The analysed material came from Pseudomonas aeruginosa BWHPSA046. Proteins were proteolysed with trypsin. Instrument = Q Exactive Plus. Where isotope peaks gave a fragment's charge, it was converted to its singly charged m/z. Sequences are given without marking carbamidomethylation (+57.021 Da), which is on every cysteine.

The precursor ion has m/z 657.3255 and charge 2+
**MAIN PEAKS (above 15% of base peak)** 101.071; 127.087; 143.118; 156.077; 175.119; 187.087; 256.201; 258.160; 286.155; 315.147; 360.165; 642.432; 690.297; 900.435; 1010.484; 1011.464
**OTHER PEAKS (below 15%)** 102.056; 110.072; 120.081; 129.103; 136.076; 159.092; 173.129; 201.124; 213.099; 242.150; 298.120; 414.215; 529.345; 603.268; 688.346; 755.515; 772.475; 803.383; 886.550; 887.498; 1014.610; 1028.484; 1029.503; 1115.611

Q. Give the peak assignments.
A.
156.077 → y1
213.099 → y2
360.165 → y3
603.268 → y5
690.297 → y6
803.383 → y7
900.435 → y8
1028.484 → y9
286.155 → b2
414.215 → b3
1010.484 → y9-H2O
1011.464 → y9-NH3
258.160 → a2
173.129 → int(LS-CO)
201.124 → int(LS)
315.147 → int(WQ)
688.346 → int(PLSGWF)
101.071 → immonium Q
110.072 → immonium H
120.081 → immonium F
159.092 → immonium W

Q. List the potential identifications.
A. VWQPLSGWFGH, probability 99%

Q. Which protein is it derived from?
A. Kynureninase (kynU, A0A0C7CWF7), residues 249 to 259 (not unique: other genes encoding it, 1).

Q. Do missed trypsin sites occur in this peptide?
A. No missed cleavages.